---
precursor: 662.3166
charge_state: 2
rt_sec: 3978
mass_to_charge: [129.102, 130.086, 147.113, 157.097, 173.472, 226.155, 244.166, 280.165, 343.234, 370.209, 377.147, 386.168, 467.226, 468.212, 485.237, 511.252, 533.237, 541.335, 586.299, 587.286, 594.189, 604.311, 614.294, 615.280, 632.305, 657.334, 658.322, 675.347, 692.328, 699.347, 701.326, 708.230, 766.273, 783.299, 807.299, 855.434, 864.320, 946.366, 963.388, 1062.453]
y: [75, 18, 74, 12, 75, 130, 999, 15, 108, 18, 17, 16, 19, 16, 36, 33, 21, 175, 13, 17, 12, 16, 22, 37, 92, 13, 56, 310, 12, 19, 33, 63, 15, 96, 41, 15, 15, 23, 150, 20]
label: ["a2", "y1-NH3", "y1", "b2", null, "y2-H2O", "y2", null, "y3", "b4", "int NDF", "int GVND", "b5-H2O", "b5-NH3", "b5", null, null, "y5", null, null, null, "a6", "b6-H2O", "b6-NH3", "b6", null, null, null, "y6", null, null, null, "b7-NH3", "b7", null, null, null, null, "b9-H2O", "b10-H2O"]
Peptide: VGVNDFC(triox)PTVPK [fairly high]
Modifications: trioxidation on C7
Elemental formula: C57H90N14O20S
Precursor error: +0.8 ppm
Intensity explained: 74%
Protein: Asporin (ASPN, A0A8D1VZA0)
Position in protein: 317-328
Species: Sus scrofa
Observed mass: 1322.619 Da

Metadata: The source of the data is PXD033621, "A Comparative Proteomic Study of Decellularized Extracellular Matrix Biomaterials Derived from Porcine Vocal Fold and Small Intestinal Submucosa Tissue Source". Material from Sus scrofa was analysed. Sample details: material: small intestinal submucosa; treatment: decellularized (commercial). enzyme=trypsin. Instrument used: Orbitrap Fusion.